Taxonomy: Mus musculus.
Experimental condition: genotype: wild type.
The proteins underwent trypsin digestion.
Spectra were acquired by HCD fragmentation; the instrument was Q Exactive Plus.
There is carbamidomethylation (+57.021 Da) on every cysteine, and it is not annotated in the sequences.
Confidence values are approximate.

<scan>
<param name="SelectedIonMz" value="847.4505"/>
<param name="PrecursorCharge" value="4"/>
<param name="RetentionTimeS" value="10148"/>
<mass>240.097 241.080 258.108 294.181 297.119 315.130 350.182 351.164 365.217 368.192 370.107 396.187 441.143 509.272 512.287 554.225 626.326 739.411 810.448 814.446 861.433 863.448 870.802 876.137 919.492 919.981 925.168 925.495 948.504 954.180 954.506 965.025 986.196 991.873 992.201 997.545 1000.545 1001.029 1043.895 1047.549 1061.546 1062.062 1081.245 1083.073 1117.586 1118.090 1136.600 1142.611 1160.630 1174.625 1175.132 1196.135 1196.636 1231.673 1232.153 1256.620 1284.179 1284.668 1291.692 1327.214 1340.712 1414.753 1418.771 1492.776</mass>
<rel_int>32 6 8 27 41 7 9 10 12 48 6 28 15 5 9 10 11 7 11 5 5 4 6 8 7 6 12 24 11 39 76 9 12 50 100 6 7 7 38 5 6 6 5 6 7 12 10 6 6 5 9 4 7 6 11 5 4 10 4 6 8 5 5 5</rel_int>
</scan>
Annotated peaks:
294.181	y2
365.217	y3
512.287	y4
626.326	y5
739.411	y6
810.448	y7
1136.600	y10
965.025	y16(2+)
1000.545	y17(2+)
1142.611	y20(2+)
876.137	y22(3+)
925.168	y23(3+)
954.180	y24(3+)
991.873	y25(3+)
1043.895	y27(3+)
258.108	b2
315.130	b3
1174.625	b20(2+)
240.097	b2-18
241.080	b2-17
297.119	b3-18
396.187	b4-18
509.272	b5-18
1256.620	b11-18
1117.586	b19-17(2+)
925.495	y23(3+) isotope
992.201	y25(3+) isotope
1118.090	b19-17(2+) isotope
1175.132	b20(2+) isotope
Candidates:
* EQGVLSFWRGNLANVIRYFPTQALNFAFK, probability 99%
Molecular formula: C160H236N42O40
Backbone bonds with an ion: 17 of 28
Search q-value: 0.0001
Organism: Mus musculus
Residues the ladder does not order: E1-Q2, W8-R9, G10-L12, N14-F19, T21-Q22, F28-K29